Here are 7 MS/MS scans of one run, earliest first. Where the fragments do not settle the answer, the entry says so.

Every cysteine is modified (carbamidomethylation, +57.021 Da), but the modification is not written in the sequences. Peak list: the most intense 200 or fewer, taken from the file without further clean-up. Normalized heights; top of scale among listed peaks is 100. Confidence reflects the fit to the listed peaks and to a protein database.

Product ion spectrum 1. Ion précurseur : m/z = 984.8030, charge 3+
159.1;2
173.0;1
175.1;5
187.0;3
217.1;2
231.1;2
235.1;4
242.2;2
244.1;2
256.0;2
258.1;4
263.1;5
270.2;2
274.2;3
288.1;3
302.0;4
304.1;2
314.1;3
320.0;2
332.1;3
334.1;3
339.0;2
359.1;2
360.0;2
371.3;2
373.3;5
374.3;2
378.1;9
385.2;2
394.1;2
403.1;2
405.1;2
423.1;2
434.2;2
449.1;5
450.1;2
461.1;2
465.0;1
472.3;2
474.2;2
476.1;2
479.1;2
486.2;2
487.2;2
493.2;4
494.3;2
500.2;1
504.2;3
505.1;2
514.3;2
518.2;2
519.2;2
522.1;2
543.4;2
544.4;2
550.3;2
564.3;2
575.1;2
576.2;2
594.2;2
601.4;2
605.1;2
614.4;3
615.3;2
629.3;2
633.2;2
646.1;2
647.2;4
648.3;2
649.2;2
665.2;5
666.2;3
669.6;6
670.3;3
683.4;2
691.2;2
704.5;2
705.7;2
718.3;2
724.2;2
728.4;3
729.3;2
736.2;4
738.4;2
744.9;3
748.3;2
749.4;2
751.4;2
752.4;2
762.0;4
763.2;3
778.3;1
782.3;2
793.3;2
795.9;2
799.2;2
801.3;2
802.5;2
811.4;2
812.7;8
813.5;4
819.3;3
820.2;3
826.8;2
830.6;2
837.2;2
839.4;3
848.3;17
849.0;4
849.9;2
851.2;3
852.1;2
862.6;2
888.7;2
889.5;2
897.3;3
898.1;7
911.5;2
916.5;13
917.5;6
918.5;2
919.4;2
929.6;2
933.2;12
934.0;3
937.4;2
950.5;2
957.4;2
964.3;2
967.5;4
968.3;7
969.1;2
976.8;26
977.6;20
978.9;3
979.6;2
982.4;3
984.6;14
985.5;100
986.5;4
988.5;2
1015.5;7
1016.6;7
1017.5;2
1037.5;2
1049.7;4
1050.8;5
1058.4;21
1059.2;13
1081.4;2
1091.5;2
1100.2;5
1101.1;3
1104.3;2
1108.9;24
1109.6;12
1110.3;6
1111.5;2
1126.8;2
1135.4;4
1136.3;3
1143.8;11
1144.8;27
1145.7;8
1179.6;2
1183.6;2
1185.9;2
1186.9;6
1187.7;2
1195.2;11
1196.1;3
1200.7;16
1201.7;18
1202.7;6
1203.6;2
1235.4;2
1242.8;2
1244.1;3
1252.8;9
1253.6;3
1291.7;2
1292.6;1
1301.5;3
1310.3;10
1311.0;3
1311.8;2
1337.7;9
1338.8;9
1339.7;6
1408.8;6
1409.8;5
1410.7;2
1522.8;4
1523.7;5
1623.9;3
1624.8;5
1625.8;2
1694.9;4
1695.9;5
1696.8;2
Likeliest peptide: ADFDDTATYSAVATN[Deamidated]AHGQVSTNAAVVVR (70%); else ADFDDTATYSAVATNAHGQ[Deamidated]VSTNAAVVVR (10%)
Peak assignments under the best match: a2 at 159.1; y1 at 175.1; b2 at 187.0; y2 at 274.2; b3 at 334.1; y3 at 373.3; y3 isotope at 374.3; b4 at 449.1; y4 at 472.3; y5 at 543.4; b5 at 564.3; y6 at 614.4; b6-H2O at 647.2; b6-H2O isotope at 648.3; b6 at 665.2; y13^2+ at 669.6; b7-H2O at 718.3; y7 at 728.4; y7 isotope at 729.3; b7 at 736.2; y16^2+ at 812.7; b8-H2O at 819.3; y17^2+ at 848.3; y18^2+ at 898.1; y9 at 916.5; y9 isotope at 917.5; y20^2+ at 976.8; precursor-H2O^3+ at 978.9; b9-H2O at 982.4; y10 at 1015.5; y21^2+ at 1058.4; y22^2+ at 1108.9; y11 at 1143.8; y23^2+ at 1144.8; y24^2+ at 1195.2; y12 at 1200.7; y25^2+ at 1252.8; y26^2+ at 1310.3; y13 at 1337.7; y13 isotope at 1338.8; y14 at 1408.8; y14 isotope at 1409.8; y15 at 1523.7; y16 at 1624.8; y16 isotope at 1625.8; y17 at 1695.9; y17 isotope at 1696.8

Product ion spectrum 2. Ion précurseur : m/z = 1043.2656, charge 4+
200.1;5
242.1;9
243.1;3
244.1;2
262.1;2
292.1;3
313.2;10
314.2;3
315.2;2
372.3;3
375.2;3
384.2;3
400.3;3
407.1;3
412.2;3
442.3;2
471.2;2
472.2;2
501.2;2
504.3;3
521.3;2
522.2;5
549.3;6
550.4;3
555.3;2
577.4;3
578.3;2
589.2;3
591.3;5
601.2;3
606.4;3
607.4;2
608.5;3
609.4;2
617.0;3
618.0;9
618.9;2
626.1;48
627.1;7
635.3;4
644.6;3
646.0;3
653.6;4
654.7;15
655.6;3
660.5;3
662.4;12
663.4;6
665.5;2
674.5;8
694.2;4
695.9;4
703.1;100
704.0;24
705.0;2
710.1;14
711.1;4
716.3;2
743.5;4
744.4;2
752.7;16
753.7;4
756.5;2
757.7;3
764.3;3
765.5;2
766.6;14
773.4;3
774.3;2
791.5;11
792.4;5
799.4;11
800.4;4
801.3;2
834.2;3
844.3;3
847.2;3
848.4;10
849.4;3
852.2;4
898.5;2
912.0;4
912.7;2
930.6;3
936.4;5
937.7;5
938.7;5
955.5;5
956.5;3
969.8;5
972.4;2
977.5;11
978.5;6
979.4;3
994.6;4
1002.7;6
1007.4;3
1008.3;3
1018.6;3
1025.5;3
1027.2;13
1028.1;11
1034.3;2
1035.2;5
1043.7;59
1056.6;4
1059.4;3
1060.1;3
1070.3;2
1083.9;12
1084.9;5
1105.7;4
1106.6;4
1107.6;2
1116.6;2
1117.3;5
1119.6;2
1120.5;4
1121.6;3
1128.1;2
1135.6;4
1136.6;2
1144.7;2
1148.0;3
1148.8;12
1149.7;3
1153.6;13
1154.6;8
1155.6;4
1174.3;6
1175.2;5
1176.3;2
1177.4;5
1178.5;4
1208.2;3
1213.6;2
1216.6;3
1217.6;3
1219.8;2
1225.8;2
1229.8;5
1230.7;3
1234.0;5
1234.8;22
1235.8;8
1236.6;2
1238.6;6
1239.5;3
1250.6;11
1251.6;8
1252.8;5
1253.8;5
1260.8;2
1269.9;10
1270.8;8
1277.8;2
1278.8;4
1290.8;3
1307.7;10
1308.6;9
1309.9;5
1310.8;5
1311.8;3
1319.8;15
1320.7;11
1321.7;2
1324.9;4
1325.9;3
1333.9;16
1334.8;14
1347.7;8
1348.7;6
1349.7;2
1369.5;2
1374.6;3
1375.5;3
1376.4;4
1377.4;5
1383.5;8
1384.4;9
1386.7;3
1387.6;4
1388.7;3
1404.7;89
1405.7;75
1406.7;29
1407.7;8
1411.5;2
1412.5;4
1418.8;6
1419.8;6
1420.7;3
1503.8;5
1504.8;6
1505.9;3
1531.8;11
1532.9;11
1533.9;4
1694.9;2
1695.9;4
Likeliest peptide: LQAVHLEGEKEIAIYQ[Deamidated]DDLEGDAQVPGPPTGVHASEISR (35%); else LQAVHLEGEKEIAIYQDDLEGDAQ[Deamidated]VPGPPTGVHASEISR (30%); else LQAVHLEGEKEIAIYQDDLEGDAQVPGPPTGVHASEISR with an M+1 precursor (15%)
Peak assignments under the best match: b2 at 242.1; y2 at 262.1; b3 at 313.2; y3 at 375.2; b4 at 412.2; y4 at 504.3; b5 at 549.3; b5 isotope at 550.4; y5 at 591.3; b11^2+ at 618.0; y12^2+ or y19^3+ at 626.1; y13^2+ at 654.7; y6 or b6 at 662.4; y14^2+ at 703.1; b13^2+ at 710.1; y15^2+ at 752.7; b14^2+ at 766.6; b7-H2O at 773.4; b7 at 791.5; b7 isotope at 792.4; y7 at 799.4; y7 isotope at 800.4; b8 or b15^2+ at 848.4; y8 at 898.5; y9 at 955.5; y9 isotope at 956.5; b9 at 977.5; b9 isotope at 978.5; y10 at 1056.6; b19^2+ at 1083.9; b10 at 1105.7; b10 isotope at 1106.6; b20^2+ at 1148.8; y11 at 1153.6; y11 isotope at 1154.6; b22^2+ or b11 at 1234.8; y12 at 1250.6; y12 isotope at 1251.6; b23^2+ at 1269.9; y13 at 1307.7; y13 isotope at 1308.6; b24^2+ at 1333.9; b12 at 1347.7; b12 isotope at 1348.7; b25^2+ at 1383.5; y14-H2O at 1386.7; y14 at 1404.7; y14 isotope at 1405.7; b13 at 1418.8; b13 isotope at 1419.8; y15 at 1503.8; y15 isotope at 1504.8; b14 at 1531.8; b14 isotope at 1532.9; b15 at 1694.9

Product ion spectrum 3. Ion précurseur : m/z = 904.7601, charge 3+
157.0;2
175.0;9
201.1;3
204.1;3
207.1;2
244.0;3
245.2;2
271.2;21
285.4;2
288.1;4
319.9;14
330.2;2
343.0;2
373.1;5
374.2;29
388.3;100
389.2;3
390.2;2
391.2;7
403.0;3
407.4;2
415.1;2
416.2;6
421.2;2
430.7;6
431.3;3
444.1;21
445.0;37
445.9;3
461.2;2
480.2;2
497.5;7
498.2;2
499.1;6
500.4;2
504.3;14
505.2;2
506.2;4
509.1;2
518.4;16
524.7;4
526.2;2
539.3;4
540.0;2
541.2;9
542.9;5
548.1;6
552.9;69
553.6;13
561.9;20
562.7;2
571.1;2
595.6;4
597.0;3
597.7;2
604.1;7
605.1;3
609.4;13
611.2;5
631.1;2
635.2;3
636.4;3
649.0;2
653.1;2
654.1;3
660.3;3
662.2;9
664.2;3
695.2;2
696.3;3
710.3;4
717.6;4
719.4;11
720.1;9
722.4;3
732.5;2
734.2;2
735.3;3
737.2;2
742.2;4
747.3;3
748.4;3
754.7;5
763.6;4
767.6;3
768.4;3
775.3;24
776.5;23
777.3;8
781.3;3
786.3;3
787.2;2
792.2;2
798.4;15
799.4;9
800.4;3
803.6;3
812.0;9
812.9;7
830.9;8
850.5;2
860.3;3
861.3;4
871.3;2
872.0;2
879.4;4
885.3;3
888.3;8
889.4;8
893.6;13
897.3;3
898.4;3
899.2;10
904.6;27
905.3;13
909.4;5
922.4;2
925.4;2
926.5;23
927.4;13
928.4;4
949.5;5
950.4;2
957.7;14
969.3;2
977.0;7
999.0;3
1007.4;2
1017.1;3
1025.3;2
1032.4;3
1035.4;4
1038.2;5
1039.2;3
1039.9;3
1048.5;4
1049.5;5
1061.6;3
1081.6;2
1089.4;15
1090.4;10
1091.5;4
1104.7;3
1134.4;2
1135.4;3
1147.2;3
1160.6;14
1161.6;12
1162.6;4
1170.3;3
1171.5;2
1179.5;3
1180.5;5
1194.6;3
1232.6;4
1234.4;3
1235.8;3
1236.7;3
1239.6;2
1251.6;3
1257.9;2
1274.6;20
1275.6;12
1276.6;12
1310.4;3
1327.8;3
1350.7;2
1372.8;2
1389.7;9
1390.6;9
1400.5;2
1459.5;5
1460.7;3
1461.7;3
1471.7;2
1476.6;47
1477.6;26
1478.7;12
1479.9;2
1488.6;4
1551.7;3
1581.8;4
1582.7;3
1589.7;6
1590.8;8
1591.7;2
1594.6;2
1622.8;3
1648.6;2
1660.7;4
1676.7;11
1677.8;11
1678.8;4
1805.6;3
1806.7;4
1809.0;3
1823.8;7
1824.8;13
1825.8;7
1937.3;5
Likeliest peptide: RSEAPPHIFSISDNAYQ[Deamidated]YMLTDR (45%); else RSEAPPHIFSISDN[Deamidated]AYQYMLTDR (40%); else RSEAPPHIFSISDNAYQYMLTDR with an M+1 precursor (10%)
Peak assignments under the best match: y1 at 175.0; b5^2+ at 271.2; b6^2+ at 319.9; y3-NH3 at 374.2; b7^2+ at 388.3; y3 at 391.2; b4 at 444.1; b8^2+ at 445.0; y4 at 504.3; y4 isotope at 505.2; b9^2+ at 518.4; b5 at 541.2; b10-H2O^2+ at 552.9; b10^2+ at 561.9; b11-H2O^2+ at 609.4; b12^2+ at 662.2; b13^2+ at 719.4; b7 at 775.3; y6 at 798.4; y6 isotope at 799.4; b15^2+ at 812.0; b16^2+ at 893.6; y7-H2O at 909.4; y7 at 927.4; y7 isotope at 928.4; y8 at 1090.4; y8 isotope at 1091.5; y10 at 1275.6; y10 isotope at 1276.6; b14 at 1551.7; b15 at 1622.8; y15 at 1824.8; y15 isotope at 1825.8

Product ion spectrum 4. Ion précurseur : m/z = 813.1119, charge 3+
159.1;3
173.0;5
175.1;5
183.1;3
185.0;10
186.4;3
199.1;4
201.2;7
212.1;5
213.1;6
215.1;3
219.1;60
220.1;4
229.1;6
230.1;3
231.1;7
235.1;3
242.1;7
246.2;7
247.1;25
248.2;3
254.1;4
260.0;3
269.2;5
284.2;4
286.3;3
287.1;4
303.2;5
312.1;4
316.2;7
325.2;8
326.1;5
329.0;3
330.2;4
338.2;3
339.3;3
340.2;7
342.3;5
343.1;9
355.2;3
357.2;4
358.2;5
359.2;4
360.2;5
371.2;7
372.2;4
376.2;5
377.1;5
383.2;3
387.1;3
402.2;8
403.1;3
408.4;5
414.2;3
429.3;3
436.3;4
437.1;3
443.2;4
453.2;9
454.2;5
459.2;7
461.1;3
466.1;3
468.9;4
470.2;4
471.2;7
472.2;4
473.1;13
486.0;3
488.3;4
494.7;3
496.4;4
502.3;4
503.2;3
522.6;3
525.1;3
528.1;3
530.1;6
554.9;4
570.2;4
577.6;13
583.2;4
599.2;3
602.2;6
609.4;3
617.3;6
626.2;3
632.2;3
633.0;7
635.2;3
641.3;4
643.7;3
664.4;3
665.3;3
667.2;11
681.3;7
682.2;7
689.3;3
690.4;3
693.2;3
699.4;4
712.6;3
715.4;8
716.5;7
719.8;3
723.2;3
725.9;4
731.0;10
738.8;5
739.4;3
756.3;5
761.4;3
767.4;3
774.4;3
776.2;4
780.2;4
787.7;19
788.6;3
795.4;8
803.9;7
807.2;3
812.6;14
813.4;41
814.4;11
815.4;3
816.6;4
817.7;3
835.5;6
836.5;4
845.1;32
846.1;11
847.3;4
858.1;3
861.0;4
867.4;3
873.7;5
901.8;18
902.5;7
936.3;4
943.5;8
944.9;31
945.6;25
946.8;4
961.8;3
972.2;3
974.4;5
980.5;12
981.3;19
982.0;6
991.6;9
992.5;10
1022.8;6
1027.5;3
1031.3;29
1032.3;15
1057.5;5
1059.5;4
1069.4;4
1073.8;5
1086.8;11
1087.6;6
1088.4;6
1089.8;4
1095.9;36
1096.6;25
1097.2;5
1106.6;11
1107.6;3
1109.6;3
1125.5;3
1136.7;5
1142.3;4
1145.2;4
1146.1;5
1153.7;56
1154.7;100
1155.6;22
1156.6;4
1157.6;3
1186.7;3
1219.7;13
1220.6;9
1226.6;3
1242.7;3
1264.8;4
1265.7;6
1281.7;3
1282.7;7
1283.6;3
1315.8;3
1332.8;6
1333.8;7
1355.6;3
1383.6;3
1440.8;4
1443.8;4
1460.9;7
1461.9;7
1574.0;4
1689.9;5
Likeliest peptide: FVETASIDIQ[Deamidated]IIDRPGPPQIVK (55%); else FVETASIDIQIIDRPGPPQIVK with an M+1 precursor (30%)
Peak assignments under the best match: a2 at 219.1; y2 at 246.2; b2 at 247.1; b3 at 376.2; y12^2+ at 667.2; y15^2+ at 845.1; y16^2+ at 901.8; y18^2+ at 981.3; y9 at 991.6; y20^2+ at 1095.9; y10 at 1106.6; y10 isotope at 1107.6; y11 at 1219.7; y11 isotope at 1220.6; y12 at 1332.8; y13 at 1461.9; y15 at 1689.9

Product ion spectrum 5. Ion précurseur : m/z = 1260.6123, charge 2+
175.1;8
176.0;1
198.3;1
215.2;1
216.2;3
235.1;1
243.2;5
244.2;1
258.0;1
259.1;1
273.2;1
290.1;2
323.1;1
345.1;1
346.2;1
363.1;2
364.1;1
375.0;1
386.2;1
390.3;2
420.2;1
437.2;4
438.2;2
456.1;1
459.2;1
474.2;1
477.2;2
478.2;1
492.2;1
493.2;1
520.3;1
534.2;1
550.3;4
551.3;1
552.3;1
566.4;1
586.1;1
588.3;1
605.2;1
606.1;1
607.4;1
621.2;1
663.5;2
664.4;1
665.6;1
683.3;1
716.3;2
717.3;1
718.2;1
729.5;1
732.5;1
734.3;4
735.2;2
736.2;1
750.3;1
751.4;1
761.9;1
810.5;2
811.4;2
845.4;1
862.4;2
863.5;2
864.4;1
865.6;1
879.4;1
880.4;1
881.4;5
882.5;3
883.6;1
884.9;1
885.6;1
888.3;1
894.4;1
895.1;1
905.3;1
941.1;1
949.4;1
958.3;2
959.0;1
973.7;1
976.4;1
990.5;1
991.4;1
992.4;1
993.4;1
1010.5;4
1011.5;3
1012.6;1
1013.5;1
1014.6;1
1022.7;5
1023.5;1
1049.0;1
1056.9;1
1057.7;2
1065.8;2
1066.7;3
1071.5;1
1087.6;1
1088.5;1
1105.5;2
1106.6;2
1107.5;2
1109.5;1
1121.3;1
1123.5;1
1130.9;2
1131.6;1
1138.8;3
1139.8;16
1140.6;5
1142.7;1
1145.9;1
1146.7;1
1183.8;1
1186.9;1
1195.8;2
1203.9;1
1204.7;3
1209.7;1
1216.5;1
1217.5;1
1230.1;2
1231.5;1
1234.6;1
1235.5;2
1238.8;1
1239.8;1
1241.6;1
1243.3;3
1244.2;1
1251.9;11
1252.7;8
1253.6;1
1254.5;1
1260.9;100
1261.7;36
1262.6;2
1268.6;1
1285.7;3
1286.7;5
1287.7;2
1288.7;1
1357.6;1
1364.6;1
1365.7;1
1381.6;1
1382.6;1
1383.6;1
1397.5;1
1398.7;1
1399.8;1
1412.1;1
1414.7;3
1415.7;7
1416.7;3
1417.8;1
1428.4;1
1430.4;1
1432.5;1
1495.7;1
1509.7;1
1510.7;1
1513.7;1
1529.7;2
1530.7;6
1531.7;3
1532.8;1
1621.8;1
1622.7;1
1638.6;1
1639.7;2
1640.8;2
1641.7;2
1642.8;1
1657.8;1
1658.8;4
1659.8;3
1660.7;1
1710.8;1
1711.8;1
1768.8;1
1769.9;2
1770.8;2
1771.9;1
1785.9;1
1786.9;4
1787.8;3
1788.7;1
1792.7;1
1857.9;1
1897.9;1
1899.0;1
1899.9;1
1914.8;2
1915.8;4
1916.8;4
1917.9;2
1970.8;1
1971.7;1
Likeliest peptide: IEFSKEQQ[Deamidated]DEFKEAFLLFDR (55%); else IEFSKEQ[Deamidated]QDEFKEAFLLFDR (15%)
Peak assignments under the best match: y1 at 175.1; a2 at 215.2; b2 at 243.2; y2-NH3 at 273.2; y2 at 290.1; b3 at 390.3; y3-NH3 at 420.2; y3 at 437.2; b4-H2O at 459.2; b4 at 477.2; b4 isotope at 478.2; y4 at 550.3; y4 isotope at 551.3; b5-NH3 at 588.3; b5 at 605.2; y5 at 663.5; b6-H2O at 716.3; b6 at 734.3; b6 isotope at 735.2; y6 at 810.5; b7-NH3 at 845.4; b7 at 862.4; y7-H2O at 863.5; y7 at 881.4; y7 isotope at 882.5; y8 at 1010.5; y8 isotope at 1011.5; y16^2+ at 1022.7; b9 at 1106.6; b9 isotope at 1107.5; y18^2+ at 1139.8; b10-H2O at 1217.5; b10 at 1235.5; precursor-H2O^2+ at 1251.9; y10-NH3 at 1268.6; y10 at 1285.7; b11-H2O at 1364.6; b11-H2O isotope at 1365.7; b11 at 1382.6; b11 isotope at 1383.6; y11 at 1414.7; b12 at 1510.7; y12 at 1529.7; b13-H2O at 1621.8; b13 at 1639.7; y13-H2O at 1640.8; y13-H2O isotope at 1641.7; y13 at 1658.8; y13 isotope at 1659.8; b14 at 1710.8; b14 isotope at 1711.8; y14-NH3 at 1769.9; y14-NH3 isotope at 1770.8; y14 at 1786.9; y14 isotope at 1787.8; b15 at 1857.9; y15-H2O at 1897.9; y15-H2O isotope at 1899.0; y15 at 1915.8; y15 isotope at 1916.8

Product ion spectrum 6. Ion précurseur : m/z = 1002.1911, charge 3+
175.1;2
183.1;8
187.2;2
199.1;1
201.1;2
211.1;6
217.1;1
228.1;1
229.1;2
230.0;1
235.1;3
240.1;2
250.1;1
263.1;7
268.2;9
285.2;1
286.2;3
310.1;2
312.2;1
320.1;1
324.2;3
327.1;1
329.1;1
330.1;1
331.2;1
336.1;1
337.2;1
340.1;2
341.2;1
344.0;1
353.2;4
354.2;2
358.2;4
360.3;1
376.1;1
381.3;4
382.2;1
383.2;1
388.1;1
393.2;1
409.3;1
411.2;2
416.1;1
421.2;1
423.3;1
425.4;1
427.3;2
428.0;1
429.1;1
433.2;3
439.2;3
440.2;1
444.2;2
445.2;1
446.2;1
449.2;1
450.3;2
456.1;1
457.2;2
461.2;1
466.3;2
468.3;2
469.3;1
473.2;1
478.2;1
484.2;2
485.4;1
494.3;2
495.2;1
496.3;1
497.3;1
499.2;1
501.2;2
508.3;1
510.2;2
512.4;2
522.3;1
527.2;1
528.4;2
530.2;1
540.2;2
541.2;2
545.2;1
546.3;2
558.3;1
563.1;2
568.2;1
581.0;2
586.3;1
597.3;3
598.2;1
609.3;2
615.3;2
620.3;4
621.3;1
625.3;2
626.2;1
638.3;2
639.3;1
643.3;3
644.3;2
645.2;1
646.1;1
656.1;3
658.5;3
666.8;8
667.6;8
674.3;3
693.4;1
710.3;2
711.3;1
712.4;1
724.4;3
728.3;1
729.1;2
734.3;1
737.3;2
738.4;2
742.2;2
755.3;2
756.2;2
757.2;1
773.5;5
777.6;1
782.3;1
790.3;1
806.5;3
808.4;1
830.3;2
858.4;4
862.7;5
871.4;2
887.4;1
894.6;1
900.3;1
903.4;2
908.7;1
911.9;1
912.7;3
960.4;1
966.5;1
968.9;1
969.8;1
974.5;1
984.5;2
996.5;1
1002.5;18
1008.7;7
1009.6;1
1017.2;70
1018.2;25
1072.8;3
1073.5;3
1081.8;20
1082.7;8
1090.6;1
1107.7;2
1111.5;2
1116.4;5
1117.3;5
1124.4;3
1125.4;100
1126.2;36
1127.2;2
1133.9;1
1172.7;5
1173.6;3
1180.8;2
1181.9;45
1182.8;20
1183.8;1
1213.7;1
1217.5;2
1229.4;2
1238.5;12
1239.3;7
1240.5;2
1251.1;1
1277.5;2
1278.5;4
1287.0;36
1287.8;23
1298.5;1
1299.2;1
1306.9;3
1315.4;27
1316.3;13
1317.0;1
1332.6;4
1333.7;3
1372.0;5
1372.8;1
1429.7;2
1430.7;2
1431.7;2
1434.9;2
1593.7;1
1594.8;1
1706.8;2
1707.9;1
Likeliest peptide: FDLGPLLSEPLVLYN[Deamidated]QNLSNRPSFNR (40%); else FDLGPLLSEPLVLYNQNLSN[Deamidated]RPSFNR (25%); else FDLGPLLSEPLVLYNQN[Deamidated]LSNRPSFNR (20%); else FDLGPLLSEPLVLYNQ[Deamidated]NLSNRPSFNR (10%)
Peak assignments under the best match: y1 at 175.1; a2 at 235.1; b2 at 263.1; b3-H2O at 358.2; b4 at 433.2; y5 at 620.3; y5 isotope at 621.3; b6 at 643.3; y11^2+ at 666.8; y12^2+ at 724.4; b7-H2O at 738.4; y14^2+ at 862.7; y17^2+ at 1017.2; y18^2+ at 1081.8; y19^2+ at 1125.4; y20^2+ at 1181.9; y21^2+ at 1238.5; y22^2+ at 1287.0; y23^2+ at 1315.4; y11 at 1332.6; y11 isotope at 1333.7; y24^2+ at 1372.0

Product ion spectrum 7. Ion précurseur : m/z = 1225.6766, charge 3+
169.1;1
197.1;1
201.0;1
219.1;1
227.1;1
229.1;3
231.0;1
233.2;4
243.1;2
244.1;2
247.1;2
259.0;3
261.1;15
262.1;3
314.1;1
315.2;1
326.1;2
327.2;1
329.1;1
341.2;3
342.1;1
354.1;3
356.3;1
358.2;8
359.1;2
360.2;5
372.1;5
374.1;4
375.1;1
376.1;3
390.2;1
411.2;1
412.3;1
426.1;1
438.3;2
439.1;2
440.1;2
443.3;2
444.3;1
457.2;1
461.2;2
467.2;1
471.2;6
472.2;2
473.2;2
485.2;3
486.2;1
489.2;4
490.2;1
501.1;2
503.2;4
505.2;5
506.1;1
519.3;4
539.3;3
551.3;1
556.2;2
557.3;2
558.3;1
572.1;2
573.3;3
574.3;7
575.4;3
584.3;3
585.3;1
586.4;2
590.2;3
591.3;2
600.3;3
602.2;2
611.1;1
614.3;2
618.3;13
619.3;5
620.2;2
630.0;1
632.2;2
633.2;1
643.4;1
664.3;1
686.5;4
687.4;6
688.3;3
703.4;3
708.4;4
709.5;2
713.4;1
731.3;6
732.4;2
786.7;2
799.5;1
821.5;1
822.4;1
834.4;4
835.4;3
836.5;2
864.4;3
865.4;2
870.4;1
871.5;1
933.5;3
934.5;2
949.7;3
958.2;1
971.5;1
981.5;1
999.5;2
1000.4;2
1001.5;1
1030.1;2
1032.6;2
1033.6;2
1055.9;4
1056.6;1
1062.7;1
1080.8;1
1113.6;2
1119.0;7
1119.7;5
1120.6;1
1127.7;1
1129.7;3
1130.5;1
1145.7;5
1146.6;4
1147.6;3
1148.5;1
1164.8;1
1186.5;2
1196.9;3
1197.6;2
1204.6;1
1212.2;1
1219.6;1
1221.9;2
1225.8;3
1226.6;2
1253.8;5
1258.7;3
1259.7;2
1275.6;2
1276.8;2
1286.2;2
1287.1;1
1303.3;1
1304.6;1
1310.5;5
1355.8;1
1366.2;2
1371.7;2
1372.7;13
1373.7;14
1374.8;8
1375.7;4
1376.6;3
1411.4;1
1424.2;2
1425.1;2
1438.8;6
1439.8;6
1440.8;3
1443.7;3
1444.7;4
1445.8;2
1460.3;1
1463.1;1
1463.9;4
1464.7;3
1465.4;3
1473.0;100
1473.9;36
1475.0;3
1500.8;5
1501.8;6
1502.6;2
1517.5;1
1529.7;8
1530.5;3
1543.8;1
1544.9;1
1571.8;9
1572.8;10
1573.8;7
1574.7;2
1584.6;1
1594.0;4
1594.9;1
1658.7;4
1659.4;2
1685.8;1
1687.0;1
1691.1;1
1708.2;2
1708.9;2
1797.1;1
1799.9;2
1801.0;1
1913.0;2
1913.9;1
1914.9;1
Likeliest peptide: LFVEEIPVEIIRPPQ[Deamidated]DILEAPGADVVFLAELNK (75%)
Peak assignments: a2 at 233.2; y2 or b2 at 261.1; b3 at 360.2; y3 at 374.1; y3 isotope at 375.1; b4 at 489.2; b4 isotope at 490.2; y4 at 503.2; y5 at 574.3; y5 isotope at 575.4; a5 at 590.2; b5-H2O at 600.3; b5 at 618.3; b5 isotope at 619.3; y6 at 687.4; y6 isotope at 688.3; a6 at 703.4; b6 at 731.3; b6 isotope at 732.4; y7 at 834.4; y8 at 933.5; y8 isotope at 934.5; y21^2+ at 1119.0; y23^2+ at 1253.8; b25^2+ at 1371.7; y13 at 1372.7; y13 isotope at 1373.7; b12 at 1438.8; b12 isotope at 1439.8; y14 at 1443.7; y27^2+ at 1473.0; y15 at 1572.8; y15 isotope at 1573.8; y29^2+ at 1594.0

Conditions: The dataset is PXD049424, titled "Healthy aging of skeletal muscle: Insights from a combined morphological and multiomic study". Material from Homo sapiens was analysed. Recorded for this sample: material: skeletal muscle biopsy; clinical group: healthy (no neuromuscular disorder); extract: whole tissue protein lysate, tryptic digest. The digest was prepared with trypsin. The instrument in this experiment was Orbitrap Fusion Lumos; ions were fragmented by HCD. Fragment m/z values are accurate only to about 0.5.